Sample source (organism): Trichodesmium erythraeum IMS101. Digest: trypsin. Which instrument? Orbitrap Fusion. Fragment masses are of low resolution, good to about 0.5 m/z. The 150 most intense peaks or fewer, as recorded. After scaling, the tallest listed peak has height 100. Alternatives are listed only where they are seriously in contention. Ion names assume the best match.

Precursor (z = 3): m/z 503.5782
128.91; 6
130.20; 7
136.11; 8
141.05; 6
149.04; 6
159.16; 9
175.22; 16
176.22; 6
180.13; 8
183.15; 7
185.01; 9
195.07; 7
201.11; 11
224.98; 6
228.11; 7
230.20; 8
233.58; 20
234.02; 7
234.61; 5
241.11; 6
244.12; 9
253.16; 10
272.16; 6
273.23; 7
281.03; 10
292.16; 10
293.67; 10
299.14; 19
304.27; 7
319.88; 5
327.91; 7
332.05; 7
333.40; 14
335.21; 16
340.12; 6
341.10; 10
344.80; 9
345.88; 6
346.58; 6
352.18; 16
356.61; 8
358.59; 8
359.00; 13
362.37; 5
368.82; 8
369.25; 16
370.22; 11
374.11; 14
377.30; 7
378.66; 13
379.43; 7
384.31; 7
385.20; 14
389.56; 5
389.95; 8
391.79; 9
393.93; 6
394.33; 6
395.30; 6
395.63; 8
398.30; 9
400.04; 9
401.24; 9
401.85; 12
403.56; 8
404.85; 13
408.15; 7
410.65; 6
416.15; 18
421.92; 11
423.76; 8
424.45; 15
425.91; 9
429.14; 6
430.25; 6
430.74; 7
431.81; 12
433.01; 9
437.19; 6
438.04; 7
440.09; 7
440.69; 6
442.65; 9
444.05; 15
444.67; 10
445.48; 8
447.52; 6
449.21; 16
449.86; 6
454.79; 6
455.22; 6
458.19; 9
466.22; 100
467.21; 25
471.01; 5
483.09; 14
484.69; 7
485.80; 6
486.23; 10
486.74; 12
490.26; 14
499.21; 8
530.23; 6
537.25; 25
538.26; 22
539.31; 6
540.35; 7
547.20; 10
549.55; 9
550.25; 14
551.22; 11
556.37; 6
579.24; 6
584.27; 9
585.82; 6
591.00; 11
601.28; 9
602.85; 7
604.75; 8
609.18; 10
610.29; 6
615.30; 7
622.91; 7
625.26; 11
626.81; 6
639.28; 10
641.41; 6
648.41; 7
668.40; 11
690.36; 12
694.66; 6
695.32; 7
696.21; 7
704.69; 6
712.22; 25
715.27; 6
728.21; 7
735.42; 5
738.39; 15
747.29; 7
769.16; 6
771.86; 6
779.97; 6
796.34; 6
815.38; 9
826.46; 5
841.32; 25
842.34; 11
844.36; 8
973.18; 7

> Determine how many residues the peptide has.
Residues: 12.

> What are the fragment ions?
y1 +R (175.22) | y2 +P (272.16) | y3 +P (369.25) | y4 +P (466.22) | y5 +A (537.25) | y6 +M (668.40) | y10²⁺ (609.18) | b2 +KY (292.16) | b3 +Y (455.22) | b4 +E (584.27) | b5 +Q (712.22) | b6 +E (841.32) | b7²⁺ +M (486.74) | y3-NH3 (352.18) | y4-NH3 (449.21) | b3-H2O (437.19) | immonium Y (136.11) | y4 13C (467.21) | b6 13C (842.34)

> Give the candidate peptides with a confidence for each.
KYYEQEMAPPPR
Confidence: 0.99

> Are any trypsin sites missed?
The number of missed sites is 1: after K1.

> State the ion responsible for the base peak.
It is y4 at m/z 466.22: the last 4 residues (PPPR), charge 1+.